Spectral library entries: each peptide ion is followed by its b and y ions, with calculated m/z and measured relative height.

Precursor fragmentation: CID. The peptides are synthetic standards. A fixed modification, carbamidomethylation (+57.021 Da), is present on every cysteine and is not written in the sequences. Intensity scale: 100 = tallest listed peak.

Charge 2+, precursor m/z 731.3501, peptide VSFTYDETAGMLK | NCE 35
    260.197[8] = y2
    334.176[2] = b3
    375.197[1] = y7^2
    391.237[9] = y3
    432.710[1] = y8^2
    435.224[15] = b4
    448.259[26] = y4
    514.242[2] = y9^2
    519.296[17] = y5
    564.766[3] = y10^2
    598.287[13] = b5
    620.344[23] = y6
    638.300[75] = y11^2
    681.816[11] = y12^2
    713.314[29] = b6
    749.386[24] = y7
    842.357[4] = b7
    864.413[93] = y8
    943.404[4] = b8
    1014.441[8] = b9
    1027.476[100] = y9
    1071.463[7] = b10
    1128.524[63] = y10
    1202.503[12] = b11
    1275.593[28] = y11
    1315.588[10] = b12
    1362.625[7] = y12

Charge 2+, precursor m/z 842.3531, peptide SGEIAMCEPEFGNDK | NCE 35
    262.140[4] = y2
    274.103[1] = b3
    376.183[3] = y3
    387.187[2] = b4
    433.204[18] = y4
    458.225[1] = b5
    468.209[2] = y8^2
    548.224[1] = y9^2
    580.273[34] = y5
    589.265[7] = b6
    649.263[5] = y11^2
    709.315[5] = y6
    749.296[12] = b7
    770.326[4] = y13^2
    806.368[100] = y7
    878.338[38] = b8
    935.411[20] = y8
    975.391[2] = b9
    1095.441[41] = y9
    1104.434[16] = b10
    1226.482[1] = y10
    1251.502[26] = b11
    1297.519[1] = y11
    1308.524[3] = b12
    1410.603[1] = y12
    1422.566[5] = b13
    1537.593[5] = b14
    1539.645[1] = y13

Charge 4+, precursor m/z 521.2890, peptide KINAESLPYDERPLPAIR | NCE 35
    175.119[1] = y1
    180.124[1] = y3^2
    214.137[1] = b4^2
    228.650[1] = y4^2
    242.186[1] = b2
    278.658[1] = b5^2
    285.192[1] = y5^2
    288.203[1] = y2
    322.174[2] = b6^2
    333.719[1] = y6^2
    356.205[3] = y9^3
    356.229[3] = b3
    359.240[1] = y3
    378.716[5] = b7^2
    410.559[1] = y10^3
    411.769[1] = y7^2
    427.243[2] = b8^2
    427.266[2] = b4
    442.910[100] = y11^3
    456.293[1] = y4
    476.290[3] = y8^2
    480.605[4] = y12^3
    505.260[1] = b13^3
    508.774[2] = b9^2
    509.616[4] = y13^3
    533.804[4] = y9^2
    542.954[1] = b14^3
    556.309[2] = b5
    566.288[1] = b10^2
    569.377[1] = y5
    575.305[1] = b15^3
    576.309[1] = y15^3
    614.323[1] = y16^3
    615.336[7] = y10^2
    630.809[1] = b11^2
    636.679[1] = b17^3
    643.341[13] = b6
    663.862[72] = y11^2
    666.430[1] = y6
    708.859[1] = b12^2
    720.404[1] = y12^2
    756.425[22] = b7
    757.386[9] = b13^2
    763.920[4] = y13^2
    813.928[1] = b14^2
    822.531[1] = y7
    828.441[1] = y14^2
    853.478[1] = b8
    862.454[1] = b15^2
    951.573[1] = y8
    954.515[1] = b17^2
    977.523[1] = y17^2
    1016.541[1] = b9
    1066.600[1] = y9
    1131.568[1] = b10
    1229.664[1] = y10
    1260.611[1] = b11
    1513.765[1] = b13
    1526.833[1] = y13

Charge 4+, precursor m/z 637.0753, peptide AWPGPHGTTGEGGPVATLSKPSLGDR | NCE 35
    258.124[20] = b2
    258.149[20] = y7^3
    274.145[1] = y5^2
    290.146[1] = y2
    322.672[1] = y6^2
    323.658[1] = b6^2
    347.167[1] = y3
    352.169[1] = b7^2
    355.176[1] = b3
    382.216[1] = y11^3
    386.719[1] = y7^2
    402.693[1] = b8^2
    412.198[1] = b4
    415.238[1] = y12^3
    430.235[1] = y8^2
    447.589[1] = y13^3
    453.217[1] = b9^2
    460.251[1] = y4
    481.728[1] = b10^2
    485.604[1] = y15^3
    486.777[1] = y9^2
    509.251[1] = b5
    528.618[1] = y16^3
    537.301[1] = y10^2
    546.249[1] = b11^2
    547.283[1] = y5
    572.820[100] = y11^2
    574.760[2] = b12^2
    581.307[1] = y18^3
    603.270[1] = b13^2
    614.990[1] = y19^3
    622.354[1] = y12^2
    644.336[1] = y6
    646.310[1] = b6
    670.880[1] = y13^2
    679.684[1] = y21^3
    699.391[1] = y14^2
    701.331[1] = b15^2
    703.331[1] = b7
    712.034[1] = y22^3
    727.902[4] = y15^2
    731.042[4] = y23^3
    733.711[1] = b23^3
    736.849[1] = b16^2
    763.393[6] = y24^3
    772.431[1] = y7
    787.373[1] = b17^2
    791.061[1] = b25^3
    792.423[1] = y16^2
    825.419[1] = y25^3
    843.915[1] = b18^2
    859.463[1] = y8
    871.458[1] = y18^2
    887.431[1] = b19^2
    905.426[1] = b9
    921.981[1] = y19^2
    950.492[1] = y20^2
    951.479[1] = b20^2
    962.448[1] = b10
    972.547[1] = y9
    1091.490[1] = b11
    1096.059[1] = y23^2
    1128.574[1] = b24^2
    1144.585[1] = y24^2
    1144.632[1] = y11
    1205.533[1] = b13

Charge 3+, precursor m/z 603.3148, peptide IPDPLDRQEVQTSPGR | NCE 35
    175.119[1] = y1
    211.144[1] = b2
    232.140[1] = y2
    259.140[1] = y5^2
    323.169[1] = y6^2
    326.171[7] = b3
    329.193[3] = y3
    372.704[1] = y7^2
    404.222[1] = b7^2
    416.225[3] = y4
    423.224[1] = b4
    437.225[1] = y8^2
    468.251[1] = b8^2
    501.254[1] = y9^2
    517.273[9] = y5
    532.772[4] = b9^2
    536.308[1] = b5
    579.305[8] = y10^2
    582.306[11] = b10^2
    636.818[5] = y11^2
    645.331[11] = y6
    646.336[5] = b11^2
    651.335[2] = b6
    693.360[3] = y12^2
    696.859[1] = b12^2
    740.376[1] = b13^2
    741.887[100] = y13^2
    744.400[5] = y7
    788.902[1] = b14^2
    799.400[45] = y14^2
    807.436[1] = b7
    817.413[1] = b15^2
    847.926[33] = y15^2
    873.442[1] = y8
    935.495[1] = b8
    1001.501[1] = y9
    1064.537[1] = b9
    1157.602[1] = y10
    1163.605[1] = b10
    1291.664[1] = b11

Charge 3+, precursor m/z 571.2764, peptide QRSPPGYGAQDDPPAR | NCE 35
    172.108[1] = y3^2
    175.119[4] = y1
    220.634[8] = y4^2
    235.130[1] = b4^2
    246.156[2] = y2
    278.148[1] = y5^2
    283.656[1] = b5^2
    285.167[5] = b2
    312.167[2] = b6^2
    335.661[1] = y6^2
    343.209[9] = y3
    372.199[13] = b3
    393.698[10] = b7^2
    399.691[23] = y7^2
    422.209[17] = b8^2
    435.209[15] = y8^2
    440.262[100] = y4
    463.720[15] = y9^2
    469.252[6] = b4
    521.757[90] = b10^2
    545.252[35] = y10^2
    555.289[51] = y5
    566.305[2] = b5
    579.270[11] = b11^2
    622.289[9] = y12^2
    623.326[9] = b6
    636.784[81] = b12^2
    670.315[58] = y6
    685.310[13] = b13^2
    714.331[8] = y14^2
    769.355[30] = b15^2
    786.389[21] = b7
    792.382[4] = y15^2
    798.374[39] = y7
    843.411[11] = b8
    869.411[5] = y8
    914.448[15] = b9
    926.433[6] = y9
    1042.506[1] = b10
    1089.496[1] = y10
    1146.517[1] = y11
    1157.533[1] = b11
    1243.570[1] = y12
    1272.560[3] = b12

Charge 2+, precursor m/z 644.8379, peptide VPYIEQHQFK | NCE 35
    197.128[1] = b2
    294.181[3] = y2
    344.182[1] = y5^2
    360.192[4] = b3
    408.704[1] = y6^2
    422.240[3] = y3
    434.222[1] = b7^2
    465.246[2] = y7^2
    473.276[3] = b4
    498.251[6] = b8^2
    546.777[22] = y8^2
    559.299[7] = y4
    571.785[3] = b9^2
    595.304[100] = y9^2
    602.318[4] = b5
    687.357[7] = y5
    730.377[3] = b6
    816.400[21] = y6
    867.436[5] = b7
    929.484[15] = y7
    995.495[6] = b8
    1092.547[15] = y8
    1142.563[5] = b9
    1189.600[2] = y9

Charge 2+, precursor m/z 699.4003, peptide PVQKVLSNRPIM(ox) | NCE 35
    197.128[1] = b2
    279.137[1] = y2
    325.187[21] = b3
    333.221[1] = b6^2
    367.187[1] = y6^2
    376.190[11] = y3
    453.282[23] = b4
    473.263[1] = y8^2
    532.291[9] = y4
    537.310[5] = y9^2
    552.350[28] = b5
    560.335[8] = b10^2
    601.340[15] = y10^2
    616.877[45] = b11^2
    646.334[17] = y5
    650.874[7] = y11^2
    665.434[31] = b6
    733.366[56] = y6
    752.466[10] = b7
    846.450[100] = y7
    866.509[5] = b8
    945.519[63] = y8
    1022.611[19] = b9
    1073.614[25] = y9
    1119.663[1] = b10
    1201.672[5] = y10
    1232.747[3] = b11
    1300.741[1] = y11

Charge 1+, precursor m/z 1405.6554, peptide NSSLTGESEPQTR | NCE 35
    404.225[1] = y3
    501.278[100] = y4
    503.246[1] = b5
    560.267[1] = b6
    630.321[5] = y5
    689.310[1] = b7
    717.353[66] = y6
    776.342[1] = b8
    846.395[4] = y7
    903.417[13] = y8
    905.385[3] = b9
    1002.437[1] = b10
    1004.464[9] = y9
    1117.548[13] = y10
    1130.496[1] = b11
    1204.580[24] = y11
    1231.544[4] = b12
    1291.612[14] = y12

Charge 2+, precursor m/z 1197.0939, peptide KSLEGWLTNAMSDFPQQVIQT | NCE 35
    361.208[2] = y3
    458.261[6] = b4
    460.277[1] = y4
    515.282[2] = b5
    588.335[5] = y5
    616.311[1] = b11^2
    701.362[19] = b6
    716.394[3] = y6
    717.340[2] = b13^2
    790.874[1] = b14^2
    813.446[59] = y7
    814.446[55] = b7
    839.401[1] = b15^2
    903.430[4] = b16^2
    915.493[31] = b8
    960.515[42] = y8
    967.459[12] = b17^2
    1029.536[22] = b9
    1073.536[51] = b19^2
    1075.542[5] = y9
    1100.573[29] = b10
    1162.574[26] = y10
    1231.614[51] = b11
    1293.614[11] = y11
    1318.646[16] = b12
    1364.651[11] = y12
    1433.673[45] = b13
    1478.694[11] = y13
    1579.742[14] = y14
    1580.741[100] = b14
    1677.794[3] = b15
    1692.826[9] = y15
    1805.853[10] = b16
    1878.906[1] = y16
    1933.911[10] = b17
    1935.927[7] = y17

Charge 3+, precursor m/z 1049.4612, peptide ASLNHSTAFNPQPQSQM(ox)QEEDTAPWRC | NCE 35
    309.644[1] = y4^2
    335.150[2] = y2
    356.175[1] = b7^2
    386.203[1] = b4
    453.200[1] = y7^2
    465.227[1] = b9^2
    517.722[1] = y8^2
    521.229[1] = y3
    522.249[1] = b10^2
    523.262[2] = b5
    582.243[1] = y9^2
    610.294[4] = b6
    618.282[57] = y4
    634.805[5] = b12^2
    646.272[2] = y10^2
    683.331[2] = b13^2
    689.319[15] = y5
    711.342[5] = b7
    719.790[2] = y11^2
    747.360[6] = b14^2
    782.379[7] = b8
    783.819[4] = y12^2
    790.366[11] = y6
    827.335[6] = y13^2
    891.365[2] = y14^2
    905.393[7] = y7
    928.423[4] = b17^2
    929.448[22] = b9
    939.891[100] = y15^2
    992.453[9] = b18^2
    1003.920[8] = y16^2
    1034.436[7] = y8
    1043.490[1] = b10
    1056.974[1] = b19^2
    1121.495[6] = b20^2
    1140.543[2] = b11
    1163.479[6] = y9
    1179.009[5] = b21^2
    1183.002[2] = y19^2
    1218.521[5] = y20^2
    1229.532[7] = b22^2
    1268.602[42] = b12
    1269.045[42] = y21^2
    1291.537[4] = y10
    1313.577[1] = b24^2
    1381.090[1] = y23^2
    1438.112[1] = y24^2
    1438.573[5] = y11
    1493.713[3] = b14
    1494.654[3] = y25^2
    1538.170[1] = y26^2
    1566.631[2] = y12
    1580.745[1] = b15
    1653.663[3] = y13
    1708.804[1] = b16
    1878.775[5] = y15
    1983.898[1] = b18

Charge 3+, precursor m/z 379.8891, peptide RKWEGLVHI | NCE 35
    132.102[5] = y1
    135.084[1] = y2^2
    143.105[1] = b2^2
    184.618[1] = y3^2
    236.145[3] = b3^2
    241.160[1] = y4^2
    269.161[8] = y2
    285.203[3] = b2
    300.666[3] = b4^2
    329.177[2] = b5^2
    334.192[1] = y6^2
    368.229[5] = y3
    385.719[1] = b6^2
    427.232[2] = y7^2
    435.253[15] = b7^2
    471.283[1] = b3
    481.313[6] = y4
    491.279[2] = y8^2
    503.783[100] = b8^2
    538.335[11] = y5
    600.325[1] = b4
    657.347[1] = b5
    667.377[1] = y6
    770.431[1] = b6
    853.457[1] = y7
    869.499[2] = b7
    981.552[1] = y8

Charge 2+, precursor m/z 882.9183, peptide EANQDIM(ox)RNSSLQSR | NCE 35
    262.151[1] = y2
    315.130[2] = b3
    390.210[2] = y3
    396.204[2] = y7^2
    443.188[1] = b4
    474.254[2] = y8^2
    503.294[6] = y4
    544.743[4] = b9^2
    558.215[7] = b5
    588.259[1] = b10^2
    590.326[9] = y5
    604.314[85] = y10^2
    661.828[7] = y11^2
    671.299[3] = b6
    677.358[17] = y6
    688.317[3] = b12^2
    725.857[3] = y12^2
    752.346[5] = b13^2
    782.878[17] = y13^2
    791.401[23] = y7
    795.862[6] = b14^2
    818.335[100] = b7
    818.397[100] = y14^2
    947.502[4] = y8
    974.436[5] = b8
    1088.479[3] = b9
    1175.511[2] = b10
    1207.621[4] = y10
    1262.543[3] = b11
    1375.627[8] = b12
    1503.686[1] = b13
    1564.750[1] = y13
    1590.718[7] = b14
    1635.787[1] = y14

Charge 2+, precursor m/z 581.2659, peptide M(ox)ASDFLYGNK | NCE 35
    219.080[31] = b2
    261.156[3] = y2
    306.112[5] = b3
    318.177[37] = y3
    371.200[1] = y6^2
    421.139[11] = b4
    428.714[1] = y7^2
    472.230[2] = y8^2
    481.241[55] = y4
    507.748[1] = y9^2
    568.207[10] = b5
    594.325[22] = y5
    681.291[22] = b6
    741.393[27] = y6
    844.355[30] = b7
    856.420[43] = y7
    901.376[3] = b8
    943.452[100] = y8
    1014.489[10] = y9
    1015.419[8] = b9